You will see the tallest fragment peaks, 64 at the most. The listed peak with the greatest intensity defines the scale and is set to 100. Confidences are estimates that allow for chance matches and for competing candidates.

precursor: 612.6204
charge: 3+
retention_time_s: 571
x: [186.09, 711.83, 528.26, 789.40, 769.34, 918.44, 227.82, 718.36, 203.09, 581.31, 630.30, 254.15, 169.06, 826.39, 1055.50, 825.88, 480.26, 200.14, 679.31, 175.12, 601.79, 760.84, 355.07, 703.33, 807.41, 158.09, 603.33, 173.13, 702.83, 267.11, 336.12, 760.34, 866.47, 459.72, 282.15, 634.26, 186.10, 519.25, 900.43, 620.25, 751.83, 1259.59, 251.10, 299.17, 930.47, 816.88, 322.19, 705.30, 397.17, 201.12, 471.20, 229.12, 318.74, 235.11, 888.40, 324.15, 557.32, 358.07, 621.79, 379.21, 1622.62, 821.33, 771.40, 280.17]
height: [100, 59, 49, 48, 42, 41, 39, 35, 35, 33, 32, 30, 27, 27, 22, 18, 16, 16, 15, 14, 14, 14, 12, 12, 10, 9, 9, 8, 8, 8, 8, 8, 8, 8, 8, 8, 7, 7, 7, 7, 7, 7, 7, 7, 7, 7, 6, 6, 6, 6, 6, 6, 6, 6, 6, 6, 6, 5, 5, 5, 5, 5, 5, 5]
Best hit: ANIDYGFHEAHTTFGR
Probability correct: 99%
Competing matches: nothing close
Mods: none
Formula: C82H114N24O25
Matched intensity: 71%
Neutral mass: 1834.839 Da
Labelled peaks:
158.09 a2
169.06 b2-NH3
175.12 y1
186.09 b2
201.12 internal ID-CO
229.12 internal ID
267.11 internal HE
282.15 b3-NH3
299.17 b3
336.12 internal DYG
379.21 y3
397.17 b4-NH3
459.72 y8^2+
471.20 internal GFHE
480.26 y4
519.25 y9-H2O^2+
528.26 y9^2+
581.31 y5
601.79 y10^2+
630.30 y11^2+
702.83 y12-H2O^2+
703.33 y12-H2O^2+ M+1
711.83 y12^2+
718.36 y6
760.34 y13-H2O^2+
760.84 y13-H2O^2+ M+1
769.34 y13^2+
789.40 y7
816.88 y14-H2O^2+
825.88 y14^2+
826.39 y14^2+ M+1
900.43 y8-H2O
918.44 y8
1055.50 y9
1259.59 y11

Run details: The protease here was trypsin. Tandem mass spectra were obtained on Orbitrap Exploris 240.